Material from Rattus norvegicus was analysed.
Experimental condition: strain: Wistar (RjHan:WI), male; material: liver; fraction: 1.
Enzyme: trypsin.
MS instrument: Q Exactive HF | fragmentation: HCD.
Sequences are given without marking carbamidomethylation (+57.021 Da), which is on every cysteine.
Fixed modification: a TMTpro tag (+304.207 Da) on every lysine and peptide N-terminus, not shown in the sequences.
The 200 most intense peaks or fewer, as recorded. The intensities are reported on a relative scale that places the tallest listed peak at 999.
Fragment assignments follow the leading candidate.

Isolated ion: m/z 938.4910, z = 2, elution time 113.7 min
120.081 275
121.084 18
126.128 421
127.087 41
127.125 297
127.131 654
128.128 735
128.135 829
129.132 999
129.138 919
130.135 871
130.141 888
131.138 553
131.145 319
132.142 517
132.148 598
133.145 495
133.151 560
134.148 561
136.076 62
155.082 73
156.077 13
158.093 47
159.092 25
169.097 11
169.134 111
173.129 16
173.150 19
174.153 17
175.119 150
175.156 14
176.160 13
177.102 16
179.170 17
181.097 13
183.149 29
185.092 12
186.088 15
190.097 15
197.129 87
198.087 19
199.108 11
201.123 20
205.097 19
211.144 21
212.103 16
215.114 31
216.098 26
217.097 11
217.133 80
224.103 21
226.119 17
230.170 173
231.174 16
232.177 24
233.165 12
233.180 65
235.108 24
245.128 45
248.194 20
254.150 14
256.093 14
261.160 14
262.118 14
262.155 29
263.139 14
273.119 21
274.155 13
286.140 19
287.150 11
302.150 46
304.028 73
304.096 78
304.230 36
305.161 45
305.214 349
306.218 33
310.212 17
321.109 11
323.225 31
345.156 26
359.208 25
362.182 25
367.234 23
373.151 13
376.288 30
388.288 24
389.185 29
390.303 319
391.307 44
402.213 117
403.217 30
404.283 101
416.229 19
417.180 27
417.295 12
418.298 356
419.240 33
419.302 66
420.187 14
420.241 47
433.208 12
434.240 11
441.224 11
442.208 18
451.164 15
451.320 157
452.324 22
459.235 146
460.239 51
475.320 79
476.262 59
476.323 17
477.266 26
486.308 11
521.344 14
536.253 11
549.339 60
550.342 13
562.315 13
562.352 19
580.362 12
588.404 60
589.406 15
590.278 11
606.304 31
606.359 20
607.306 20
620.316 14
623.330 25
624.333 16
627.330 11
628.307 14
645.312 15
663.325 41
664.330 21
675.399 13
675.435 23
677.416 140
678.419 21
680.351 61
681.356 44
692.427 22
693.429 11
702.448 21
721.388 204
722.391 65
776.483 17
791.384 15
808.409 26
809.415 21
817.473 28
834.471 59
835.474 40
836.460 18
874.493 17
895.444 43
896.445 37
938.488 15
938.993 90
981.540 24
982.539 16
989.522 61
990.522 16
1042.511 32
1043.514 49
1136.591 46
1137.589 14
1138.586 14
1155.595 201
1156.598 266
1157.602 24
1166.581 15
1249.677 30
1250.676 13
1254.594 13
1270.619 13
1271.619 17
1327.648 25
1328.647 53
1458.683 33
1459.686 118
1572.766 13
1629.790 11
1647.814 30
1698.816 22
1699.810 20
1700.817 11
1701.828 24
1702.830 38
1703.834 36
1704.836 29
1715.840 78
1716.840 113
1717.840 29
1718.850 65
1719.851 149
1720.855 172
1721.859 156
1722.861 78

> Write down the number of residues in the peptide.
A total of 14 residues.

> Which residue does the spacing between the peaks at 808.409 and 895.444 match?
The gap is 87.035, which matches serine (S), residue mass 87.032.

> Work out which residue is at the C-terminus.
R, arginine.

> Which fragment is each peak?
- y1+, 175.119
- y3+, 419.240
- y4+, 476.262
- y5+, 623.330
- y6+, 680.351
- y7+, 808.409
- y8+, 895.444
- y9+, 1042.511
- y10+, 1155.595
- y11+, 1270.619
- y12+, 1327.648
- y13+, 1458.683
- b1+, 418.298
- b2+, 549.339
- b3+, 606.359
- b4+, 721.388
- b5+, 834.471
- b6+, 981.540
- y1-NH3+, 158.093
- y2-NH3+, 305.161
- y3-NH3+, 402.213
- y4-NH3+, 459.235
- y5-NH3+, 606.304
- y6-NH3+, 663.325
- y7-NH3+, 791.384
- a1+, 390.303
- a2+, 521.344
- p++, 938.488
- internal GFG, 262.118
- internal SQG, 273.119
- internal GDI, 286.140
- internal FGP, 302.150
- internal MGD, 304.096
- internal MGDI, 417.180
- internal FSQG, 420.187
- internal GDIF, 433.208
- immonium F, 120.081
- tag ion, 305.214
- tag reporter, 126.128
- tag reporter, 127.125
- tag reporter, 127.131
- tag reporter, 128.128
- tag reporter, 128.135
- tag reporter, 129.132
- tag reporter, 129.138
- tag reporter, 130.135
- tag reporter, 130.141
- tag reporter, 131.138
- tag reporter, 131.145
- tag reporter, 132.142
- tag reporter, 132.148
- tag reporter, 133.145
- tag reporter, 133.151
- tag reporter, 134.148
- immonium F isotope, 121.084
- tag ion isotope, 306.218
- a1+ isotope, 391.307
- y3-NH3+ isotope, 403.217
- b1+ isotope, 419.302
- y4-NH3+ isotope, 460.239
- y4+ isotope, 477.266
- b2+ isotope, 550.342
- y5-NH3+ isotope, 607.306
- y5+ isotope, 624.333
- y6-NH3+ isotope, 664.330
- y6+ isotope, 681.356
- b4+ isotope, 722.391
- y7+ isotope, 809.415
- b5+ isotope, 835.474
- y8+ isotope, 896.445
- b6+ isotope, 982.539
- y10+ isotope, 1156.598
- y10+ 2nd isotope, 1157.602
- y11+ isotope, 1271.619

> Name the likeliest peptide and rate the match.
IMGDIFSQGFGPFR, 0.99